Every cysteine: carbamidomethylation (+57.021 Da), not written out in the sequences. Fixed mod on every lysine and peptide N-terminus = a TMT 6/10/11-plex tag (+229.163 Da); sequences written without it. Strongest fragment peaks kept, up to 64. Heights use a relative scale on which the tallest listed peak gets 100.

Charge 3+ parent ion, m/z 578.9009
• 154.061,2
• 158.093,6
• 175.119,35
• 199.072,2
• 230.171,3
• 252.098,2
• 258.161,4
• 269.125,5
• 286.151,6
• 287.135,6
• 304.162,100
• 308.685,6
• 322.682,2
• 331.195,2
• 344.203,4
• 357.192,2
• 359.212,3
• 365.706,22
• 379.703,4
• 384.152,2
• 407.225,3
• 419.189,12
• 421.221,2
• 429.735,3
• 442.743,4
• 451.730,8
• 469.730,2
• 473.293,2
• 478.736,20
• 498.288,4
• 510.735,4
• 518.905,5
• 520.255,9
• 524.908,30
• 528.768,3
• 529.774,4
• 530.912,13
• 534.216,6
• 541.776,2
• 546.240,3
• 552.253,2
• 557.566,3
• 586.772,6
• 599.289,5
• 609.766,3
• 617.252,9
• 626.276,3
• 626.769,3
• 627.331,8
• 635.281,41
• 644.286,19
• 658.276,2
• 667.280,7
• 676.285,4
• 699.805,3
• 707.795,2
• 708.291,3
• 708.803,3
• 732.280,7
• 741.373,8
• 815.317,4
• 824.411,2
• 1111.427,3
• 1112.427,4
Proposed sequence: ERENM(+15.99)DT(+79.97)DDER (almost certain, 99%)
Mods: oxidation on M5 and phosphorylation on T7
Monoisotopic mass: 1733.6767 Da
Matched intensity: 48%
Backbone bonds with an ion: 9 of 10
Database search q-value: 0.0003
From protein: 60S ribosomal export protein NMD3 (NMD3, Q96D46)
Protein positions: 427-437
Protein's organism: Homo sapiens
Residues the ladder does not order: M5-D6
Peak annotations: 158.093: y1-NH3+, 175.119: y1+, 230.171: cleaved tag, 258.161: b2++, 286.151: y2-H2O+, 287.135: y2-NH3+, 304.162: y2+, 322.682: b3++, 359.212: b1+, 379.703: b4++, 419.189: y3+, 498.288: b2-NH3+, 510.735: b6++, 534.216: y4+, 546.240: parent-H3PO4+++, 552.253: b7-H3PO4++, 557.566: parent-CH4SO+++, 609.766: b8-H3PO4++, 617.252: y5-H3PO4+, 627.331: b3-NH3+, 667.280: b9-H3PO4++, 732.280: y6-H3PO4+, 741.373: b4-NH3+

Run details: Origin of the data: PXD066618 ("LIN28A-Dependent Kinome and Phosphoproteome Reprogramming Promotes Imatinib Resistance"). Origin (species): Homo sapiens. The study compares the proteome and phosphoproteome of the K562 chronic myeloid leukemia cell line with an imatinib-resistant derivative (ImR), cultured with or without imatinib, to find mediators of tyrosine kinase inhibitor resistance. Further TMT plexes compare ImR cells with LIN28A shRNA knockdown against scrambled control, and K562 cells overexpressing LIN28A against empty vector. Each run is a high-pH fraction of one multiplexed TMT-11plex pool, so conditions are mixed within each run. Sample details: material: cells; medium: IMDM with GlutaMAX and 10% fetal bovine serum; extract: pSer/pThr phosphopeptides (Ti4+-IMAC). The proteins had been digested by trypsin. Spectra from Q Exactive Plus, fragmentation method HCD.